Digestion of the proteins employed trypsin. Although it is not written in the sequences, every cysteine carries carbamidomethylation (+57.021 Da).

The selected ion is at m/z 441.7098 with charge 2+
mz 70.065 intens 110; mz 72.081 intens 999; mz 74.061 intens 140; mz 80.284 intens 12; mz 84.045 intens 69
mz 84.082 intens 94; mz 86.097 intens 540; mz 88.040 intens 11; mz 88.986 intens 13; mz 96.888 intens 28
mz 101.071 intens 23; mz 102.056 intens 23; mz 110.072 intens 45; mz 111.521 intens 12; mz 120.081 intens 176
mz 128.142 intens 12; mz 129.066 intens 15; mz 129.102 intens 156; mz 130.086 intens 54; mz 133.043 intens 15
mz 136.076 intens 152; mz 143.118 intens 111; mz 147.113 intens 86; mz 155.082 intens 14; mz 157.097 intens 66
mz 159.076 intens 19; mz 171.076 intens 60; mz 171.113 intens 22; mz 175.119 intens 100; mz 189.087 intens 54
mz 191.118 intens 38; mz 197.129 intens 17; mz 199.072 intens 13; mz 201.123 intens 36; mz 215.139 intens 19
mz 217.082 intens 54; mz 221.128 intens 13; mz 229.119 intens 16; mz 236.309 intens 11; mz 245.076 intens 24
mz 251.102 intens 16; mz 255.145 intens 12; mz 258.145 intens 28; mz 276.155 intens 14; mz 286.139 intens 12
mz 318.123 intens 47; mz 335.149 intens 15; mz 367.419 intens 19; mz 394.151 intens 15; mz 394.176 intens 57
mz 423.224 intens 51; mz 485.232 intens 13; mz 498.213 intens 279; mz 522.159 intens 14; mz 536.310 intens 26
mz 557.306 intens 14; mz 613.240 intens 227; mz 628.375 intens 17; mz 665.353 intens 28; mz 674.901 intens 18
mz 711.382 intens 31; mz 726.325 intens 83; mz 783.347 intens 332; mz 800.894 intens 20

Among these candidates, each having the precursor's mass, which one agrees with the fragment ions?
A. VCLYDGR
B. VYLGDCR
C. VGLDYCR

C fits best.

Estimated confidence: 99%
Ions assigned: 72.081 = imm(V) | 86.097 = imm(L/I) | 88.040 = imm(D) | 129.102 = a2+ | 133.043 = imm(C(cam)) | 136.076 = imm(Y) | 143.118 = int GL-CO | 157.097 = b2+ | 171.113 = int GL | 175.119 = y1+ | 201.123 = int LD-CO | 229.119 = int LD | 286.139 = int GLD | 318.123 = y2-NH3+ | 335.149 = y2+ | 498.213 = y3+ | 613.240 = y4+ | 726.325 = y5+ | 783.347 = y6+